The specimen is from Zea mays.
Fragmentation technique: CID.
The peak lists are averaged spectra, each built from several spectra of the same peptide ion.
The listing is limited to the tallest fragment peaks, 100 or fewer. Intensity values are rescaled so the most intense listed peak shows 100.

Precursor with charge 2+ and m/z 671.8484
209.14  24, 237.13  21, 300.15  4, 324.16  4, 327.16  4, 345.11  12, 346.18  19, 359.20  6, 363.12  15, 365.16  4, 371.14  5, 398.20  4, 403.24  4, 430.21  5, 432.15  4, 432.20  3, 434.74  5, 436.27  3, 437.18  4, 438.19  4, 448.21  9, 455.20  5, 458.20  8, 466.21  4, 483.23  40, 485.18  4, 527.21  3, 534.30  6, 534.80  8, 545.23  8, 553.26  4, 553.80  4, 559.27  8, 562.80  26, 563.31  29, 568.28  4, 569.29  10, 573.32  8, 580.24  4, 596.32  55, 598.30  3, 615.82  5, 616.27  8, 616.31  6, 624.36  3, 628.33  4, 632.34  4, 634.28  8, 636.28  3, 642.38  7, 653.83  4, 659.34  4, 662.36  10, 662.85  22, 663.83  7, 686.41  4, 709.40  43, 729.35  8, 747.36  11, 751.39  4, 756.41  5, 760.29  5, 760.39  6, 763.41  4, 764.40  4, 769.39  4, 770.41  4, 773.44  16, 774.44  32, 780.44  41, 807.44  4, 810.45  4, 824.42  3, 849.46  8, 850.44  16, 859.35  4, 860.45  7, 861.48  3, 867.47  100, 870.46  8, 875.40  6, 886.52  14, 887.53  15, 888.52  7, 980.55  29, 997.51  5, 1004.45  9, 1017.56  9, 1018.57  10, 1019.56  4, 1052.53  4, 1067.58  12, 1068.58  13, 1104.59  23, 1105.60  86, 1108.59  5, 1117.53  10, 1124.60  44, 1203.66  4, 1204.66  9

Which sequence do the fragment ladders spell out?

With a charge of 2+, the precursor at m/z 671.8484 amounts to 1341.682 Da as a neutral molecule.

y ladder as read from the C-terminus, with water plus a proton (19.018) as the base:
y ion 346.18: +327.16 = a gap, left open
y ion 483.23: +137.05 = H
y ion 596.32: +113.09 = L/I
y ion 709.40: +113.08 = L/I
y ion 780.44: +71.04 = A
y ion 867.47: +87.03 = S
y ion 980.55: +113.08 = L/I
y ion 1067.58: +87.03 = S
y ion 1124.60: +57.02 = G
From the final y ion to the full peptide (MH+): 218.09 = a gap that could be A + F, or A + M(+15.99), or M + S

b series, read from the N-terminus, beginning at a proton (1.007):
b ion 634.28: +633.27 = a gap, left open
b ion 747.36: +113.08 = L/I
b ion 860.45: +113.09 = L/I
b ion 997.51: +137.06 = H
From the last b ion to the whole peptide (MH+ - H2O): 327.17 = a gap, left open

Reading, N- to C-terminus: [218.09 Da]GSLSALLH[327.16 Da] (unresolved stretches are given as masses). Each L may be isoleucine.

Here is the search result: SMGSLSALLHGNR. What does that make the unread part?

The gap of 218.09 is SM, calculated 218.073.
The gap of 327.16 is GNR, calculated 327.166.
Peptide mass: 1341.682 Da (calculated).

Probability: 99%
Identified fragments: y3 at 346.18, y4 at 483.23, y5 at 596.32, y6 at 709.40, y7 at 780.44, y8 at 867.47, y9 at 980.55, y10 at 1067.58, y10^2 at 534.30, y11 at 1124.60, y11^2 at 562.80, b7 at 634.28, b8 at 747.36, b9 at 860.45, b10 at 997.51, y4-NH3 at 466.21, y7-NH3 at 763.41, y8-H2O at 849.46, y8-NH3 at 850.44, y11-H2O^2 at 553.80, b5-H2O at 458.20, b6-H2O at 545.23, b7-H2O at 616.27, b8-H2O at 729.35, y10^2+i at 534.80, y11^2+i at 563.31, y10+i at 1068.58